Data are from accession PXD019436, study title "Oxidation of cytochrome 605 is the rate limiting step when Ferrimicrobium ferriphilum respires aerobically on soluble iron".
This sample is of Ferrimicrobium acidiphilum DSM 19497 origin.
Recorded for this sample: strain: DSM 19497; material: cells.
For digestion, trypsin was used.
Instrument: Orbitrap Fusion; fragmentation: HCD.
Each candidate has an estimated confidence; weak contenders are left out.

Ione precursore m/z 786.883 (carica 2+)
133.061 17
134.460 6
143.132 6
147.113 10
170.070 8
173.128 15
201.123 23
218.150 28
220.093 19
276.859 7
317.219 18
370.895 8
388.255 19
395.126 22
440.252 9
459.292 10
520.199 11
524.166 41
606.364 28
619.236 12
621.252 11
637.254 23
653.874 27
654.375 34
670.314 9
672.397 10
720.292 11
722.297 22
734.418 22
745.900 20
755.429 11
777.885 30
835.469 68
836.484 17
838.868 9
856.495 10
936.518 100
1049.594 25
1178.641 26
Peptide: DC[Trioxidation]KELTTQFAAVAK
P(correct): 0.80
Fragment ions:
147.113: y1
201.123: y2-NH3
218.150: y2
317.219: y3
388.255: y4
395.126: b3
459.292: y5
524.166: b4
606.364: y6
619.236: b5-H2O
637.254: b5
653.874: y12^2+
654.375: y12^2+ isotope
720.292: b6-H2O
734.418: y7
777.885: prec-H2O^2+
835.469: y8
936.518: y9
1049.594: y10
1178.641: y11